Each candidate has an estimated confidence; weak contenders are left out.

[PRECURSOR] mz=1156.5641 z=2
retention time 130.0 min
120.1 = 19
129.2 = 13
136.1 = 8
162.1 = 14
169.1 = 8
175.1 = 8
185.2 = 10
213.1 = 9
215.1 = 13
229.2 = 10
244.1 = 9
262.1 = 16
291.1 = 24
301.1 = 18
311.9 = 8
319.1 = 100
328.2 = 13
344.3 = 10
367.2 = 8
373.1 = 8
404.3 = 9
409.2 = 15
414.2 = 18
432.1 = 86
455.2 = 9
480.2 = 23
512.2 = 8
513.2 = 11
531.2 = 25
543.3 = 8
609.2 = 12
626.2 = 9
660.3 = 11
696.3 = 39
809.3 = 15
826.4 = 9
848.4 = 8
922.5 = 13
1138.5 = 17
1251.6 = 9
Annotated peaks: y2 +DK at 262.1 | y3 +F at 409.2 | y4 +A at 480.2 | y5 +E at 609.2 | y6 +S at 696.3 | y7 +L at 809.3 | y8 +L at 922.5 | y10 +TD at 1138.5 | y11 +I at 1251.6 | y11++ at 626.2 | b2 +(+42.01)-FE at 319.1 | b3 +L at 432.1 | b4 +V at 531.2 | b5 +E at 660.3 | y1-H2O at 129.2 | y2-H2O at 244.1 | b2-H2O at 301.1 | b3-H2O at 414.2 | b4-H2O at 513.2 | a1 at 162.1 | a2 at 291.1 | a3 at 404.3 | Imm-F at 120.1
Candidates, best first:
  (+42.01)-FELVEGTDQITDLLSEAFDK 85%
Formula: C103H158N22O38; Precursor mass error: +1.3 ppm; Intensity explained: 77%; Protein match: Uncharacterized protein (SPN3US_0212, G5DEV5); Position in protein: 82-101; Residues whose order the peaks leave open: F1-E2, G6-Q9, T11-D12, D19-K20

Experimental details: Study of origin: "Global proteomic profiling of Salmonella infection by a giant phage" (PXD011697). Origin (species): Salmonella phage SPN3US. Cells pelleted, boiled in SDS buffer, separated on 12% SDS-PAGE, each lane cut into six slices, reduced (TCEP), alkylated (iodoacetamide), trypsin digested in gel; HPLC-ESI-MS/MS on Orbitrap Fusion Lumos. Experimental condition: material: cells; medium: M9CA medium with glucose. Proteins were subjected to digestion with trypsin. Note that the instrument was Orbitrap Fusion Lumos. Expect fragment mass errors of up to 0.5 m/z.